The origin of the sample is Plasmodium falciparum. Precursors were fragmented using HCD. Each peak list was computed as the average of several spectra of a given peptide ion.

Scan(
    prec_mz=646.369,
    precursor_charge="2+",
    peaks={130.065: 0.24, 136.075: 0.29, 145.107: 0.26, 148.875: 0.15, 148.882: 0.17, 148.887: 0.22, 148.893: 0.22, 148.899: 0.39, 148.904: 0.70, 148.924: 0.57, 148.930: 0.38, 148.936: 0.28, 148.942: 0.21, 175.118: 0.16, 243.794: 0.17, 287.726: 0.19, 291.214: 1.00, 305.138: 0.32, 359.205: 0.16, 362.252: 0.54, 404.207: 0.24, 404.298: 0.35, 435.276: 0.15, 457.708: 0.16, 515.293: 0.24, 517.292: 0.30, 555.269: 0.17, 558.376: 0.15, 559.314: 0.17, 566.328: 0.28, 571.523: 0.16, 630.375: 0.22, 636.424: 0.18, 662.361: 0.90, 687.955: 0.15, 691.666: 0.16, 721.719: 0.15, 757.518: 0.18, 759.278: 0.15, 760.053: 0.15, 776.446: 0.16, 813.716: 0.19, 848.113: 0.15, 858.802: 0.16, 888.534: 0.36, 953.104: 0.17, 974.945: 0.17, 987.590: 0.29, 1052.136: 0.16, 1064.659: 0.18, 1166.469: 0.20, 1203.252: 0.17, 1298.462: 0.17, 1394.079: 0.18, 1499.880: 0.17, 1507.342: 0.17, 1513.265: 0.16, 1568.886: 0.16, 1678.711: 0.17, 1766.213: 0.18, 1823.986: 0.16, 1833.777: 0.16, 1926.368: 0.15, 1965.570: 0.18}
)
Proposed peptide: (itraq4)-C(cam)VLIFGVPSR
Assignment confidence: 99%
Chemical formula: C56[13C]3H98N15[15N]O14S
Calculated monoisotopic mass: 1290.7240 Da
Intensity explained: 22%
Order not shown by the fragments: G6-V7, P8-S9
Identified fragments: 175.118: y1, 359.205: y3, 515.293: y5, 662.361: y6, 888.534: y8, 987.590: y9, 305.138: b1, 404.207: b2, 517.292: b3, 630.375: b4, 145.107: whole tag